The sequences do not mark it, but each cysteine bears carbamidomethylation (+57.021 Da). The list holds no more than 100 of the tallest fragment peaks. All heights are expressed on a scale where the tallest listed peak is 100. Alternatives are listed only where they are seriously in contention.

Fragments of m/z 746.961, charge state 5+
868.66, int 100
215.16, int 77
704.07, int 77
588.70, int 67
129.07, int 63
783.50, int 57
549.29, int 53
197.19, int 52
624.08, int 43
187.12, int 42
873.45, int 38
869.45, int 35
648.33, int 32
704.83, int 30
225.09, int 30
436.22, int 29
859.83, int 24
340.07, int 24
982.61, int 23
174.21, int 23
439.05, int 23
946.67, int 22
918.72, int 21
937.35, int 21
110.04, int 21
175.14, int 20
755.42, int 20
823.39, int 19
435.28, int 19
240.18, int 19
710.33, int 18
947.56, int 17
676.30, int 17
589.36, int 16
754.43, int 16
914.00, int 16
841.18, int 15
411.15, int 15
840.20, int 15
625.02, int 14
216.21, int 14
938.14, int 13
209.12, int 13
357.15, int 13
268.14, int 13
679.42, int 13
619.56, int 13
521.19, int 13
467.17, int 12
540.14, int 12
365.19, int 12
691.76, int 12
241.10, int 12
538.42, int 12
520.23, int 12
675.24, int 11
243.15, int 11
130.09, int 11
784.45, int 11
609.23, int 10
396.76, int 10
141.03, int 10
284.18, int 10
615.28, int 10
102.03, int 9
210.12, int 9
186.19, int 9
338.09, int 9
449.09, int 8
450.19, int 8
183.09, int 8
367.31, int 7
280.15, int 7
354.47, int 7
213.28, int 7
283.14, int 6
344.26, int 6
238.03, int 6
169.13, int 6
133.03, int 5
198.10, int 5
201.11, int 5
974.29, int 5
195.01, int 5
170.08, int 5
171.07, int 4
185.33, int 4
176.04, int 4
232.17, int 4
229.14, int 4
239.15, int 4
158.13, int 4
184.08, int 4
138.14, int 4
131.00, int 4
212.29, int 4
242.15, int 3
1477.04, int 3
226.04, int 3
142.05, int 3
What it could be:
1. ELDVEEAHAASTEEKEAGVGNGTCAPVRLPFSGFR (prob. 90%)
Modified residues: only the fixed ones
Molecular formula: C159H248N46O56S
Explained intensity: 32%
Bond coverage: 11 of 34
Assigned peaks:
710.33 y6
823.39 y7
588.70 y10++
624.08 y11++
704.07 y12++
754.43 y13++
840.20 y15++
868.66 y16++
946.67 y18++
243.15 b2
691.76 b13++
158.13 y1-NH3
225.09 b2-H2O
340.07 b3-H2O
102.03 a1
215.16 a2
110.04 imm(H)

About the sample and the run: The proteins underwent trypsin digestion. Source instrument: Orbitrap Fusion Lumos. MS2 resolution: low (0.5 m/z tolerance).